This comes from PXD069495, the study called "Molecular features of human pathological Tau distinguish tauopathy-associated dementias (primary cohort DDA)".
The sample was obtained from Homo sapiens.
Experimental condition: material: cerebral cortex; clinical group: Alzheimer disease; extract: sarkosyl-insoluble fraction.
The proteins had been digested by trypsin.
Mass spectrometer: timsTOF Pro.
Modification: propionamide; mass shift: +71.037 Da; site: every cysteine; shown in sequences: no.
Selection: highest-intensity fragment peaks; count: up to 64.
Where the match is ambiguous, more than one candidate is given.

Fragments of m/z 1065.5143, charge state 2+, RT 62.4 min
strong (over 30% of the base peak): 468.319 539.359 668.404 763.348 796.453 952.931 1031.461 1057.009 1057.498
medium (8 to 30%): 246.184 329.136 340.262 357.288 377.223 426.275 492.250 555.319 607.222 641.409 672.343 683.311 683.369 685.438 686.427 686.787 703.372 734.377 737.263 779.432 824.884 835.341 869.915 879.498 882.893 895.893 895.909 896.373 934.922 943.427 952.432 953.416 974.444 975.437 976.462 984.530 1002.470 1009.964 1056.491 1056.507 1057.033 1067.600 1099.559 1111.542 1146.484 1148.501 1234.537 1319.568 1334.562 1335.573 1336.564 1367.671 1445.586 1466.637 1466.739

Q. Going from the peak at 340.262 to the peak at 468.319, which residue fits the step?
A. Delta = 128.057; match: glutamine (Q) (residue mass 128.059).

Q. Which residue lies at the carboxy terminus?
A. Lysine (K).

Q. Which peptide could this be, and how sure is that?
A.
1) LLIQAEQTSDGPNPCDMVK [0.99]

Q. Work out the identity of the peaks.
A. 246.184 [y2]; 340.262 [b3]; 377.223 [y3]; 426.275 [LIQA internal]; 468.319 [b4]; 492.250 [y4]; 539.359 [b5]; 668.404 [b6]; 763.348 [y6]; 779.432 [b7-NH3]; 796.453 [b7]; 879.498 [b8-H2O]; 895.893 [y16++]; 943.427 [y17-H2O++]; 952.432 [y17++]; 952.931 [y17++ isotope]; 974.444 [y8]; 984.530 [b9]; 1031.461 [y9]; 1056.507 [prec-H2O++]; 1057.009 [prec-NH3++]; 1099.559 [b10]; 1146.484 [y10]; 1334.562 [y12]; 1335.573 [y12 isotope]; 1367.671 [b13]; 1445.586 [y13-NH3]

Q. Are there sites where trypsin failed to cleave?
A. No missed cleavages.

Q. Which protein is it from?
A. Voltage-dependent calcium channel subunit alpha-2/delta-1 (CACNA2D1, P54289), residues 1030 to 1048.

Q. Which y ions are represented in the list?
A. y2, y3, y4, y6, y8, y9, y10, y12, y16 and y17.

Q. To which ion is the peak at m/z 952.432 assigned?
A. Ion: y17++. m/z: 952.432. Corresponds to the last 17 residues (IQAEQTSDGPNPCDMVK), charge 2+.